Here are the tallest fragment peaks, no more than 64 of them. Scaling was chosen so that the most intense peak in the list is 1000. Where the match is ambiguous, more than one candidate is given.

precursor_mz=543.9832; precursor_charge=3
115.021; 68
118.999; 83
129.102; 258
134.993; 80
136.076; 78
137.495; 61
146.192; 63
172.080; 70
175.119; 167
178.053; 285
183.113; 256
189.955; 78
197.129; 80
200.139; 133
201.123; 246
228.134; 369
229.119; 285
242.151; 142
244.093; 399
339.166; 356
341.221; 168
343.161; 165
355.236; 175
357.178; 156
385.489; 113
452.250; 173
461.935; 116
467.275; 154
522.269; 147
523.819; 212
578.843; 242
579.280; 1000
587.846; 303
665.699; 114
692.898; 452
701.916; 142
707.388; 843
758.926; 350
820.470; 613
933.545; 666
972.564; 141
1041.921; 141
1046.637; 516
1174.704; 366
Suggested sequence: LDQVQLLLKGFAER
ID confidence: 0.99
Modifications: none
Mass error: +1.7 ppm
Intensity explained: 78%
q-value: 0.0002
Order taken from the database: F11-E13
Explained peaks:
115.021; 68 unknown
118.999; 83 unknown
129.102; 258 unknown
134.993; 80 unknown
136.076; 78 unknown
137.495; 61 unknown
146.192; 63 unknown
172.080; 70 unknown
175.119; 167 y_1
178.053; 285 unknown
183.113; 256 unknown
189.955; 78 unknown
197.129; 80 unknown
200.139; 133 int(QV-CO)
201.123; 246 a_2
228.134; 369 int(QV)
229.119; 285 b_2
242.151; 142 int(QL)
244.093; 399 int(DQ)
339.166; 356 b_3-H2O
341.221; 168 int(VQL)
343.161; 165 int(DQV)
355.236; 175 int(QLL)
357.178; 156 b_3
385.489; 113 unknown
452.250; 173 unknown
461.935; 116 unknown
467.275; 154 y_8++
522.269; 147 y_4
523.819; 212 y_9++
578.843; 242 y_10-H2O++
579.280; 1000 y_5
587.846; 303 y_10++
665.699; 114 unknown
692.898; 452 y_12-NH3++
701.916; 142 unknown
707.388; 843 y_6
758.926; 350 y_13++
820.470; 613 y_7
933.545; 666 y_8
972.564; 141 unknown
1041.921; 141 unknown
1046.637; 516 y_9
1174.704; 366 y_10

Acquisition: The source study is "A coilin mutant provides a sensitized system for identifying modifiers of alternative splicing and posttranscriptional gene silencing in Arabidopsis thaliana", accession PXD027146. The sample is from Arabidopsis thaliana. Digestion protease: trypsin. The spectra come from Q Exactive, and fragmentation was by HCD.